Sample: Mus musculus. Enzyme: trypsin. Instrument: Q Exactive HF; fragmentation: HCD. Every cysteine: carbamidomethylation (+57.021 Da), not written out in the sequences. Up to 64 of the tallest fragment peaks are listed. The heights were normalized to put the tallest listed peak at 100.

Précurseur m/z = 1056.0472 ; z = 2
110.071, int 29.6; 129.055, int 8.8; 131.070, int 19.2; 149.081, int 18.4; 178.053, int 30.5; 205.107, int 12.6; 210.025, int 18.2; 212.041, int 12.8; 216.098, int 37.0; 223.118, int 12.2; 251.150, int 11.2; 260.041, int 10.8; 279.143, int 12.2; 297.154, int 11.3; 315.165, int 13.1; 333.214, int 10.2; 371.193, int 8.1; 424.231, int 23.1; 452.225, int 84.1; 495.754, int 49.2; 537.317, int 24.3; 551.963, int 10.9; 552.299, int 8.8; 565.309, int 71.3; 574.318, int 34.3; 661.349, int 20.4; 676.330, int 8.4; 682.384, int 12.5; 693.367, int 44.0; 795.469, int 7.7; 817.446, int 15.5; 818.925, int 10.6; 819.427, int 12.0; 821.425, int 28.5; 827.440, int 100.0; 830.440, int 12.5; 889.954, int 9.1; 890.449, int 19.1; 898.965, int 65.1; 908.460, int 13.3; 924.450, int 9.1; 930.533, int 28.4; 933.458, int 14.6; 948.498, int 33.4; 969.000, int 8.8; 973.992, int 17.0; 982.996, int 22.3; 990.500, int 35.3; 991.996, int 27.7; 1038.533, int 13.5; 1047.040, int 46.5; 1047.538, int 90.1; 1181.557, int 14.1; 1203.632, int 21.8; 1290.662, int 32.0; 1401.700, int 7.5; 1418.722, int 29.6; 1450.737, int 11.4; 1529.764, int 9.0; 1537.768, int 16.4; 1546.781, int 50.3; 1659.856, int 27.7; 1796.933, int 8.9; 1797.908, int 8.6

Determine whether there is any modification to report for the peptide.
Negative.

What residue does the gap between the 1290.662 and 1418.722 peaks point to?
The difference is 128.060, which corresponds to glutamine (Q), residue mass 128.059.

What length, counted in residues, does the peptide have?
Its length is 20 residues.

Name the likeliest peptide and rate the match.
SQVHLQQSGSELRSPGSSVK
Match probability: 99%

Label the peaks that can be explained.
immonium H 110.07, b2 216.10, int(HL) 251.15, b3-H2O 297.15, b3 315.17, y3 333.21, a4 424.23, b4 452.23, a5 537.32, b5 565.31, y6 574.32, y7 661.35, b6 693.37, y8 817.45, b7 821.43, y16++ 830.44, b8-H2O 890.45, y17++ 898.97, b8 908.46, b18-H2O++ 924.45, y9 930.53, b18++ 933.46, y18++ 948.50, b19-H2O++ 973.99, b19++ 983.00, precursor-H2O++ 1047.04, precursor-NH3++ 1047.54, b11 1181.56, y12 1203.63, y13 1290.66, y14-NH3 1401.70, y14 1418.72, b13 1450.74, y15-NH3 1529.76, b14 1537.77, y15 1546.78, y16 1659.86, y17 1796.93

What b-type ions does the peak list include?
b2, b3, b4, b5, b6, b7, b8, b11, b13, b14, b18 and b19.

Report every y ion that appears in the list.
y3, y6, y7, y8, y9, y12, y13, y14, y15, y16, y17 and y18.